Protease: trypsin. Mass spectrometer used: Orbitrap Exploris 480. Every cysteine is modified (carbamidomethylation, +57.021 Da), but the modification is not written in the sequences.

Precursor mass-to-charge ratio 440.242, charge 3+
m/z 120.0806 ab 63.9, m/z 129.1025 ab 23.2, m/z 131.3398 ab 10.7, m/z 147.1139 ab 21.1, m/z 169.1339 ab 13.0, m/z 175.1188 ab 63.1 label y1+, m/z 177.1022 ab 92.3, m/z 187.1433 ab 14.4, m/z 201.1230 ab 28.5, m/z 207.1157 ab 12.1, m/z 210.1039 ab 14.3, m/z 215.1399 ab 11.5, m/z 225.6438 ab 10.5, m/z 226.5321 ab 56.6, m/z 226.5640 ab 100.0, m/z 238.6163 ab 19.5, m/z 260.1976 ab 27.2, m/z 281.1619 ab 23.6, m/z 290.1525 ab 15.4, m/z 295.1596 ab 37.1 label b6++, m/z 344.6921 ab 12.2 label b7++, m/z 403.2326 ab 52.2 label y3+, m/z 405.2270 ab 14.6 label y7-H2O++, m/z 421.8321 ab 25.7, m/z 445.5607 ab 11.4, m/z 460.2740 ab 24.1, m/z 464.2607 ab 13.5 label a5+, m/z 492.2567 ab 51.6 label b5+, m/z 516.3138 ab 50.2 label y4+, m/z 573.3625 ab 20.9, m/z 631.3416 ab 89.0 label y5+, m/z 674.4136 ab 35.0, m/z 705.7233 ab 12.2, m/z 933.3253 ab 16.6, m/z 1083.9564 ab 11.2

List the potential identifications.
1) SPHGLPVDLLDR (99%)

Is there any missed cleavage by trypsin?
Missed cleavages: none.

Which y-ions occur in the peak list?
y1, y3, y4 and y5.

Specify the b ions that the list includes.
b5, b6 and b7.